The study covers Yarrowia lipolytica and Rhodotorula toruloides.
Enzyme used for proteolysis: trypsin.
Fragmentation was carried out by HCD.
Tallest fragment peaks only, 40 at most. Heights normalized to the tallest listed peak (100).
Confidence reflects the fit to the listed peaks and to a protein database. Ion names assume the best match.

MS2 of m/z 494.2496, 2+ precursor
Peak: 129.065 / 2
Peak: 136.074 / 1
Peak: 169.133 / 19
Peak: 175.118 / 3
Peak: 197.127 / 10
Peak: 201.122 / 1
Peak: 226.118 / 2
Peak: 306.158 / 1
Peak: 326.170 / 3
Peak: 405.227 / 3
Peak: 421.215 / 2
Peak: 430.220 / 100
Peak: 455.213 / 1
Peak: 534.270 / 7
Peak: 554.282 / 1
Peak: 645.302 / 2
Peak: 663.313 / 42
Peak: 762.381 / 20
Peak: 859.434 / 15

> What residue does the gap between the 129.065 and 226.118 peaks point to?
Difference 97.053, in line with proline (P) (residue mass 97.053).

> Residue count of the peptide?
The peptide has 9 residues.

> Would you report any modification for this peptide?
No, nothing to report.

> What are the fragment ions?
{"y1": 175.118, "y2": 306.158, "y3": 405.227, "y4": 534.270, "y5": 663.313, "y6": 762.381, "y7": 859.434, "y7^2+": 430.220, "b2": 129.065, "b3": 226.118, "y5-H2O": 645.302, "y7-H2O^2+": 421.215, "int PV-CO": 169.133, "int PV": 197.127, "int PVE": 326.170, "int PVEE": 455.213, "int PVEEV": 554.282}

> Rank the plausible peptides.
GAPVEEVMR [0.99]

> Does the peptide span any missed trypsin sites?
No missed sites.

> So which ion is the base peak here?
The peak at m/z 430.220 is the ion y7^2+, which here means the last 7 residues (PVEEVMR), charge 2+.

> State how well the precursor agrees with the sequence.
With a calculated m/z of 494.2500, the error comes to -0.9 ppm.

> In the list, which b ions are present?
b2 and b3.